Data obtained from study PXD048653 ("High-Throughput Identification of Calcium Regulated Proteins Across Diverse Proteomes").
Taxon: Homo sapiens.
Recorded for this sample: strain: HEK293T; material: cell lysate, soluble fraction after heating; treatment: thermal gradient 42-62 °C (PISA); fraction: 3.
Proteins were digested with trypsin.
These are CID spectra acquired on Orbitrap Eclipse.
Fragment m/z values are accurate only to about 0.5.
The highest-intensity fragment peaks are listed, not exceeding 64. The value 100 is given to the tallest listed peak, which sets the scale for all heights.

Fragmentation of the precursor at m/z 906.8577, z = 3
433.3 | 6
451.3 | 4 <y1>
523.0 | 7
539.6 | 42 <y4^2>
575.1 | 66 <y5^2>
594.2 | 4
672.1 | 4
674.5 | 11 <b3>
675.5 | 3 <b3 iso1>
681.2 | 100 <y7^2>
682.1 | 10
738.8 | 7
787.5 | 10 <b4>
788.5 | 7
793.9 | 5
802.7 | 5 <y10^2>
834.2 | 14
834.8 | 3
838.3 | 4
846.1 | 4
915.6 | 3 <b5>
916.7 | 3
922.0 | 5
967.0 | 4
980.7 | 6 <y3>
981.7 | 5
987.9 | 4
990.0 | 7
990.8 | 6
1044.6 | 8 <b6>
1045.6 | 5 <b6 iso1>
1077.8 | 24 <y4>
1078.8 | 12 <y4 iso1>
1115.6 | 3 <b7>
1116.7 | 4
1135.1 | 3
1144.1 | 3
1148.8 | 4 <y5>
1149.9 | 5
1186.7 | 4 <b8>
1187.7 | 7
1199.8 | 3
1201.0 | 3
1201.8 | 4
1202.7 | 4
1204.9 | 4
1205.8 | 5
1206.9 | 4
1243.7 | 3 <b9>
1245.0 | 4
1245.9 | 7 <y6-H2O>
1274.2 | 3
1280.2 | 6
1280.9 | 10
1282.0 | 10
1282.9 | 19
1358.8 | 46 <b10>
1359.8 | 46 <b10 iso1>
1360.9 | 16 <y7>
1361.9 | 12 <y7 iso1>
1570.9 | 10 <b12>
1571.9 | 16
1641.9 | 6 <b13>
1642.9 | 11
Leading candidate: (tmtpro)-QLQLQEAAGDPDAPPK(tmtpro)K(tmtpro) [0.99]
Modified residues: a TMTpro tag on the N-terminus, a TMTpro tag on K16 and a TMTpro tag on K17
Molecular formula: C102[13C]21H203N25[15N]6O36
Theoretical neutral mass: 2717.5534 Da
Bond coverage: 12 of 16
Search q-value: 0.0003
Species: Homo sapiens
Neutral mass: 2717.551 Da